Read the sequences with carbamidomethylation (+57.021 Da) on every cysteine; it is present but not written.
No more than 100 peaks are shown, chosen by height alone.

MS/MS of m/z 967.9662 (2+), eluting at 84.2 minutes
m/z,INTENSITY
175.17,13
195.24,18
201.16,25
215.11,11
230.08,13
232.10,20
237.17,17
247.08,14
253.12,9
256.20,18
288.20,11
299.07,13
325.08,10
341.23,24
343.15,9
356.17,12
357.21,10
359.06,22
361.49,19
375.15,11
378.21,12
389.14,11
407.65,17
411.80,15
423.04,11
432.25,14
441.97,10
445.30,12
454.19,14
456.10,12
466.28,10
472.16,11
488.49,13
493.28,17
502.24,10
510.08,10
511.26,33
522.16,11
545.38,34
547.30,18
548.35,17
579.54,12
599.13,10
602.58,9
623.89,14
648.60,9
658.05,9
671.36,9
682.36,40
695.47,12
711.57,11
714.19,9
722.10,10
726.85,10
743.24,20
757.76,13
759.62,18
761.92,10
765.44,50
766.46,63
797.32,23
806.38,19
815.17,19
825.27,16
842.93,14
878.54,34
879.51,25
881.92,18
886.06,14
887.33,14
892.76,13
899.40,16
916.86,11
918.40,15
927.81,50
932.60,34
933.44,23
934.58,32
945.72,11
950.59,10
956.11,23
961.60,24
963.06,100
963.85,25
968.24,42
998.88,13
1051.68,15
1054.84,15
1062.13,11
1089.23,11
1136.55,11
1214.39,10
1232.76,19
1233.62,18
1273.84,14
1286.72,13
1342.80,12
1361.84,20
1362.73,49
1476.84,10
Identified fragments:
175.17 → y1
547.30 → y4
765.44 → y6
878.54 → y7
1361.84 → y12
201.16 → b2
671.36 → b7
341.23 → b4-H2O
432.25 → y3 or a5
879.51 → y7 M+1
Match: EAASTNPESGLIAFDAWR, probability 0.90
Chemical formula: C85H127N23O29
Monoisotopic mass: 1933.9170 Da
Precursor error: +0.4 ppm
Matched intensity: 13%
Precursor neutral mass: 1933.918 Da
Order not fixed by the main ion series: E1-A2, A3-N6, E8-L11, A13-F14, D15-W17

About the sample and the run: Organism of origin: Methylorubrum extorquens PA1. The sample: strain: PA1; material: bacterial cells; setting: in planta (Arabidopsis thaliana phyllosphere). The peptides result from digestion with trypsin. Instrument = Orbitrap Fusion; fragmentation = HCD. Fragment masses are of low resolution, good to about 0.5 m/z.